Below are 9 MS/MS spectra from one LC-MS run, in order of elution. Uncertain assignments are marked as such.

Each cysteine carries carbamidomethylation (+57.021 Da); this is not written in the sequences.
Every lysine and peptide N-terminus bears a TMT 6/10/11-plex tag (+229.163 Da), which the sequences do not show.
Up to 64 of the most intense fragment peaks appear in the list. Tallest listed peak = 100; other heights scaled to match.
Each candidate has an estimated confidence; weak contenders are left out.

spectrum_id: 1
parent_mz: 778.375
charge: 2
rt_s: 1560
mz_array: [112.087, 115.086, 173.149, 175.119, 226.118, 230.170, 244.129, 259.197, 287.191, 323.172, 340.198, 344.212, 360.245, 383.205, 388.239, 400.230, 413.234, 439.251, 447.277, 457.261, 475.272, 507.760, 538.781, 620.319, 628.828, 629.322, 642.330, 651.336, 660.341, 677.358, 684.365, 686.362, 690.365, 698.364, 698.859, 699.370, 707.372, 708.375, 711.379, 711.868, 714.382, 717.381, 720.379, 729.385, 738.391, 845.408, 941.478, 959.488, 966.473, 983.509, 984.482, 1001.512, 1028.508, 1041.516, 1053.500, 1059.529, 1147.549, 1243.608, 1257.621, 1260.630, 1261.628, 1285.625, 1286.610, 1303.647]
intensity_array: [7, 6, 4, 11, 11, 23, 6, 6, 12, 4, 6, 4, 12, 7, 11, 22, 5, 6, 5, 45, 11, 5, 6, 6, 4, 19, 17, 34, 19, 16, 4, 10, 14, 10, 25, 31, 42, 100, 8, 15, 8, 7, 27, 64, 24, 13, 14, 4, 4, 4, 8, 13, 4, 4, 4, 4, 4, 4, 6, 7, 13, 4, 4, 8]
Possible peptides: {"GTS[Phospho]PSSSSRPQR": "likely"}
Assigned peaks:
y1 175.119
y3 400.230
y9 1001.512
b1 287.191
b2 388.239
y3-NH3 383.205
y9-H2O 983.509
y9-NH3 984.482
b3-H3PO4 457.261
b11-H3PO4++ 642.330
a1 259.197
a2 360.245
prec-H3PO4++ 729.385
imm R-NH3 112.087
cleaved tag 230.170

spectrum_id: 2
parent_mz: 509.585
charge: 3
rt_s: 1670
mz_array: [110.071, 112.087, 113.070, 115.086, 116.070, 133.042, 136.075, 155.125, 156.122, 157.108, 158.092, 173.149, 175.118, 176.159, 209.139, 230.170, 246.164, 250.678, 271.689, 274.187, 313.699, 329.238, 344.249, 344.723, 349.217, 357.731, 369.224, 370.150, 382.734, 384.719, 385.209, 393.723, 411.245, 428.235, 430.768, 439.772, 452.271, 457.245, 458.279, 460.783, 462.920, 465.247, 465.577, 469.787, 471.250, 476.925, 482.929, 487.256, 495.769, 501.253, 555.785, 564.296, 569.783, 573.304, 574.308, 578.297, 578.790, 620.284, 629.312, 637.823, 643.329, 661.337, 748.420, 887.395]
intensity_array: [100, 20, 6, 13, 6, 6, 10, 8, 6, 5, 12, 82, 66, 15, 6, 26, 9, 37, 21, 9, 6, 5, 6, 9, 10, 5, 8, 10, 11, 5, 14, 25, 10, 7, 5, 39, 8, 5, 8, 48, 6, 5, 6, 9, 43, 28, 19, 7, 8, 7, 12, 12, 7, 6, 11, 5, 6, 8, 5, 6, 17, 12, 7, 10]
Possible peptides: {"RREDS[Phospho]YHVR": "confident"}
Molecular formula: C58[13C]4H101N21[15N]O21P | Calculated mass: 1525.7354 Da | Share of listed intensity explained: 41%
Assigned peaks:
y1 175.118
y2 274.187
y3 411.245
y4 574.308
b2++ 271.689
b4++ 393.723
y1-H2O 157.108
y1-NH3 158.092
y5-H3PO4 643.329
y7-H3PO4 887.395
b4-H2O++ 384.719
b4-NH3++ 385.209
b5-H3PO4++ 428.235
b7-H3PO4++ 578.297
prec-H3PO4+++ 476.925
imm H 110.071
imm R-NH3 112.087
imm Y 136.075
cleaved tag 230.170

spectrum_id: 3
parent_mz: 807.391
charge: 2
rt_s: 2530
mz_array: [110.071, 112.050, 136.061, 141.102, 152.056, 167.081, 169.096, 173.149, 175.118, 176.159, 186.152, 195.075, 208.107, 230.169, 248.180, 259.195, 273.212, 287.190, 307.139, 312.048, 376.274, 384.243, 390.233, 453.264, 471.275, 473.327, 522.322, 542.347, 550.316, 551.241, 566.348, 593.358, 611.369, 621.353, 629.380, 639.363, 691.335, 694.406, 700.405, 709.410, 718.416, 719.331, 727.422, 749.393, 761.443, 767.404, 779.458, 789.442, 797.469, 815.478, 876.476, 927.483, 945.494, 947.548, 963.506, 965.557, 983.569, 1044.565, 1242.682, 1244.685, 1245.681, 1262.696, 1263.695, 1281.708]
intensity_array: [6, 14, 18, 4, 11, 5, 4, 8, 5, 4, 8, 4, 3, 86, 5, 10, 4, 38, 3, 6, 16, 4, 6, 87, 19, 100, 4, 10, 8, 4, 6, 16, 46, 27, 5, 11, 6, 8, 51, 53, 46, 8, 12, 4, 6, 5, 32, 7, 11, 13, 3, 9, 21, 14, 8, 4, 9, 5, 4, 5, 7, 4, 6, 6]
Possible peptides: {"GPS[Phospho]PAPASS[Phospho]PK": "confident"}
Molecular formula: C59[13C]8H112N14[15N]2O25P2 | Calculated mass: 1612.7669 Da | Share of listed intensity explained: 45%
Assigned peaks:
y1 376.274
y2 473.327
b1 287.190
b2 384.243
b3 551.241
b5 719.331
y3-H3PO4 542.347
y4-H3PO4 629.380
y6-H3PO4 797.469
y8-H3PO4 965.557
b3-H3PO4 453.264
b4-H3PO4 550.316
b5-H3PO4 621.353
b7-H3PO4 789.442
b8-H3PO4 876.476
a1 259.195
a5 691.335
PA-CO internal 141.102
PA internal 169.096
cleaved tag 230.169

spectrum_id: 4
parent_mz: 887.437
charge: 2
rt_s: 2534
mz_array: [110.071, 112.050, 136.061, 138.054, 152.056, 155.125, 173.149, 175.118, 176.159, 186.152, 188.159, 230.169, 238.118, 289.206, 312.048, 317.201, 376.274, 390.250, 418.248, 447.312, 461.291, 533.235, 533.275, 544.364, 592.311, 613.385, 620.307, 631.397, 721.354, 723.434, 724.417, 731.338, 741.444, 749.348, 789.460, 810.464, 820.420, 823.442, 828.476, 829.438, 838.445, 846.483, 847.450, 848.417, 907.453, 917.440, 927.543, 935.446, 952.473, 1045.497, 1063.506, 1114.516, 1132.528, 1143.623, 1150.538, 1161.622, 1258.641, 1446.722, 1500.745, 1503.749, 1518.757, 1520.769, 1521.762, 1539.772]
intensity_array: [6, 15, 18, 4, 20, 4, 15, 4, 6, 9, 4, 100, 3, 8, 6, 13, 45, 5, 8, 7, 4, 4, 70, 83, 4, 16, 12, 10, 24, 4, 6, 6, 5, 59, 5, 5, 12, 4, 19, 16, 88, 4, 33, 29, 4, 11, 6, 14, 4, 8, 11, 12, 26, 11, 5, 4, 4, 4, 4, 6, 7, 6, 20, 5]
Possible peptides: {"STDSEVSQS[Phospho]PAK": "confident"}
Molecular formula: C65[13C]8H123N16[15N]2O30P | Calculated mass: 1772.8599 Da | Share of listed intensity explained: 71%
Assigned peaks:
y1 376.274
y2 447.312
y3 544.364
b1 317.201
b2 418.248
b3 533.275
b4 620.307
b5 749.348
b6 848.417
b7 935.446
b8 1063.506
y4-H3PO4 613.385
y5-H3PO4 741.444
y6-H3PO4 828.476
y7-H3PO4 927.543
y9-H3PO4 1143.623
y10-H3PO4 1258.641
b5-H2O 731.338
b7-H2O 917.440
b8-H2O 1045.497
b9-H3PO4 1132.528
a1 289.206
a2 390.250
a4 592.311
a5 721.354
a6 820.420
a7 907.453
prec-H3PO4++ 838.445
cleaved tag 230.169

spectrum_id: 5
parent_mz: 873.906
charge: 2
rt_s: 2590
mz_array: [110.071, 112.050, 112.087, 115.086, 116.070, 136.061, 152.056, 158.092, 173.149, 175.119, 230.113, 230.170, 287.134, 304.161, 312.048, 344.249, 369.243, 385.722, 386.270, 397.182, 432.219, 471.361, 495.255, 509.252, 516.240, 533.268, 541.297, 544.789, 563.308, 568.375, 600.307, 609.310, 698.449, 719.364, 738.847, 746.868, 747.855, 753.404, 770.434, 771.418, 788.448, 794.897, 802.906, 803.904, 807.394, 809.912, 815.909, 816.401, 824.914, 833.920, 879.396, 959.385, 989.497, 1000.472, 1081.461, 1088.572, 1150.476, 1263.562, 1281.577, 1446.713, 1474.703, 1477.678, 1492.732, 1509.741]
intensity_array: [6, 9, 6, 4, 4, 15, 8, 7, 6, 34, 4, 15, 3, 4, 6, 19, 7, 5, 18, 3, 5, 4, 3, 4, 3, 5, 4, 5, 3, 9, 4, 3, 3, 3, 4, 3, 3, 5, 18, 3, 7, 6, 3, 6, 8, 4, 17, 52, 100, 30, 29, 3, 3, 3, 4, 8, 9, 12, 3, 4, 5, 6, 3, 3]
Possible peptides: {"RLS[Phospho]SDCSVTQER": "probable"}
Molecular formula: C63[13C]4H117N21[15N]O28PS | Calculated mass: 1745.7971 Da | Share of listed intensity explained: 50%
Assigned peaks:
y1 175.119
y2 304.161
y3 432.219
y4 533.268
y6 719.364
y7 879.396
y9 1081.461
b1 386.270
y1-NH3 158.092
y2-NH3 287.134
y4-NH3 516.240
y10-H3PO4 1150.476
y11-H3PO4 1263.562
b3-H3PO4 568.375
b5-H3PO4 770.434
b7-H3PO4++ 509.252
b9-H3PO4++ 609.310
b11-H3PO4 1474.703
a2 471.361
prec-H3PO4++ 824.914
TQ internal 230.113
imm R-NH3 112.087
cleaved tag 230.170

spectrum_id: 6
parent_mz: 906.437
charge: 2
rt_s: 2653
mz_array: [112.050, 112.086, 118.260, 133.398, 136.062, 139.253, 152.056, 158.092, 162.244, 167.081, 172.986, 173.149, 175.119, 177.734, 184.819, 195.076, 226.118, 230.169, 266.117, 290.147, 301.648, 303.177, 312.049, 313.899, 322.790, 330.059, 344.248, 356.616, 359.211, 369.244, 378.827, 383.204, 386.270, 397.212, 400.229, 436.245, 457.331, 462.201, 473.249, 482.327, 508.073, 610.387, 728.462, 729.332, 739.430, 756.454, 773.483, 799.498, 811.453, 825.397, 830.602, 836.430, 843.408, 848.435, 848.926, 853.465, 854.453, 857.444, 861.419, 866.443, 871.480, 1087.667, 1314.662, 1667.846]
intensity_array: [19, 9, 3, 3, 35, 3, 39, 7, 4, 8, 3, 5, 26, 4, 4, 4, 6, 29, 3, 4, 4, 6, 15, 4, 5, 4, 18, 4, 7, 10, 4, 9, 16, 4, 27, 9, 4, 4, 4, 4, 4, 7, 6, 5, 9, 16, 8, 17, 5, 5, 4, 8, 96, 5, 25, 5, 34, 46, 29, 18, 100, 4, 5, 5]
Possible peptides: {"RLQEDPNYS[Phospho]PQR": "confident"}
Molecular formula: C71[13C]4H120N22[15N]O27P | Calculated mass: 1810.8566 Da | Share of listed intensity explained: 55%
Assigned peaks:
y1 175.119
y2 303.177
y3 400.229
b1 386.270
b4 756.454
b5 871.480
y1-NH3 158.092
y3-NH3 383.204
y7-H3PO4 843.408
b2-NH3 482.327
b3-NH3 610.387
b4-NH3 739.430
b5-H2O 853.465
b5-NH3 854.453
b9-H3PO4 1314.662
a4 728.462
prec-H3PO4++ 857.444
PQ internal 226.118
imm R-NH3 112.086
cleaved tag 230.169

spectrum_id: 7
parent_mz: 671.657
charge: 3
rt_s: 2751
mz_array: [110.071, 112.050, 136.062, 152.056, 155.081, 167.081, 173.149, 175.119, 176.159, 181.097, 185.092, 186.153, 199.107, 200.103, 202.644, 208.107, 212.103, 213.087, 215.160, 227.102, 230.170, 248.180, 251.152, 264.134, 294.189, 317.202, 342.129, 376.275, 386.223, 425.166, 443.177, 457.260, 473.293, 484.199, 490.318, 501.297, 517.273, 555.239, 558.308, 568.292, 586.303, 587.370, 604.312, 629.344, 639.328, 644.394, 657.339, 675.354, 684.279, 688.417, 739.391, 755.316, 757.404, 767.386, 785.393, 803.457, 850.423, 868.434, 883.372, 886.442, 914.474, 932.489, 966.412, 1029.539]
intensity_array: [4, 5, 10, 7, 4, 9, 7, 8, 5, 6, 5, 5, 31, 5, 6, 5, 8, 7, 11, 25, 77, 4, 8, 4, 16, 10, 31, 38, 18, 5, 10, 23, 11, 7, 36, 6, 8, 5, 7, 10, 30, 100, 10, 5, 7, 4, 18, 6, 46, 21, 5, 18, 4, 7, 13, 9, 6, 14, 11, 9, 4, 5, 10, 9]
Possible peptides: {"SS[Phospho]AEAQTPEDTPNK": "confident"}
Molecular formula: C75[13C]8H136N19[15N]2O34P | Calculated mass: 2011.9505 Da | Share of listed intensity explained: 74%
Assigned peaks:
y1 376.275
y2 490.318
y3 587.370
y3++ 294.189
y4 688.417
y6 932.489
y7 1029.539
b1 317.202
b2 484.199
b3 555.239
b4 684.279
b5 755.316
b6 883.372
y2-NH3 473.293
y6-H2O 914.474
b2-H3PO4 386.223
b3-H3PO4 457.260
b4-H3PO4 586.303
b5-H3PO4 657.339
b6-H3PO4 785.393
b7-H3PO4 886.442
b7-H2O 966.412
TP-H2O internal 181.097
TP internal 199.107
AQ internal 200.103
PN internal 212.103
PE internal 227.102
PED internal 342.129
TPED internal 443.177
cleaved tag 230.170

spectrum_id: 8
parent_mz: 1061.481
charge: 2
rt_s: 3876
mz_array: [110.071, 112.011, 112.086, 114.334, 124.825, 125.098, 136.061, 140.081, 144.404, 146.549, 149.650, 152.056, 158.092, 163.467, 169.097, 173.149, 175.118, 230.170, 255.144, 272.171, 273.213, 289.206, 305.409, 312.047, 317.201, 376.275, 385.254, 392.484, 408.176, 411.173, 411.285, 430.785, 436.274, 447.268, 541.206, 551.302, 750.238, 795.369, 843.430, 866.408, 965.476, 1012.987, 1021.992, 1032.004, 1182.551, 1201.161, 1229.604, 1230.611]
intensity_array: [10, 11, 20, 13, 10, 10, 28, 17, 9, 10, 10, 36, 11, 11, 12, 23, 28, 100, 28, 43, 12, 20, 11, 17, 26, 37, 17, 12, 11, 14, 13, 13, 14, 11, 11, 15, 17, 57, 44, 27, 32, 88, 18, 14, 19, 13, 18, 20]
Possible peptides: {"SFSEDAVTDS[Phospho]SGSGTLPR": "unlikely", "SFSEDAVTDSS[Phospho]GSGTLPR": "unlikely", "SFSEDAVTDSSGSGT[Phospho]LPR": "unlikely", "SFSEDAVTDSSGS[Phospho]GTLPR": "unlikely"}
Assigned peaks (best match):
y1 175.118
y2 272.171
y3 385.254
b1 317.201
b3 551.302
b5 795.369
b6 866.408
b7 965.476
y1-NH3 158.092
y2-NH3 255.144
y9-H3PO4 843.430
y13-H3PO4 1229.604
a1 289.206
a2 436.274
imm R-NH3 112.086
cleaved tag 230.170
y13-H3PO4 iso1 1230.611

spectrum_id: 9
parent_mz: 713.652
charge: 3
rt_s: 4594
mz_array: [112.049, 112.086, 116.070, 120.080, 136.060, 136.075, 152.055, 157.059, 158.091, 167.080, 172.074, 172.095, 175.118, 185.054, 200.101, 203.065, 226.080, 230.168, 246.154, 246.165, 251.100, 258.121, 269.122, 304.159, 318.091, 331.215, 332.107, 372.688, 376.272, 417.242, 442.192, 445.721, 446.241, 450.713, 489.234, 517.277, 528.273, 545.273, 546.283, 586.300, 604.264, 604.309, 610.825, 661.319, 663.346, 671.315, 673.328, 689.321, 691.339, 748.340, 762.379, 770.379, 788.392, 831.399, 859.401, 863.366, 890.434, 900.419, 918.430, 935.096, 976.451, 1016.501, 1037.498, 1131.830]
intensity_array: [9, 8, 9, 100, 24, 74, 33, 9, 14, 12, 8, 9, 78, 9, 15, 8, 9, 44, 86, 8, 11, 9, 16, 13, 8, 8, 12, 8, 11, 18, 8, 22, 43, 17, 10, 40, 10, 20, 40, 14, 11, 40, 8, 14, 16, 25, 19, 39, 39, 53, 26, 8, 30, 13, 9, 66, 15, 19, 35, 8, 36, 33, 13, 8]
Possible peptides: {"TDASSAS[Phospho]SFLDSDELER": "likely", "TDASSASS[Phospho]FLDSDELER": "unlikely"}
Assigned peaks (best match):
y1 175.118
y2 304.159
y3 417.242
y4 546.283
y6 748.340
y7 863.366
y8 976.451
b1 331.215
b2 446.241
b3 517.277
b4 604.309
b5 691.339
b6 762.379
y1-NH3 158.091
y4-H2O 528.273
b4-H2O 586.300
b5-H2O 673.328
b7-H3PO4 831.399
b8-H3PO4 918.430
a5 663.346
DS-H2O internal 185.054
DS internal 203.065
DSD internal 318.091
SDE internal 332.107
imm R-NH3 112.086
imm F 120.080
cleaved tag 230.168
Probable second peptide in the scan: AEDGSVIDYELIDQDAR (3+, m/z 713.35): y2 246.154, y4 489.234, b3 545.273, y5 604.264, b5 689.321, b6 788.392, b8 1016.501

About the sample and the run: Organism: Homo sapiens. The proteins had been digested by trypsin. The experiment used Q Exactive as its mass spectrometer.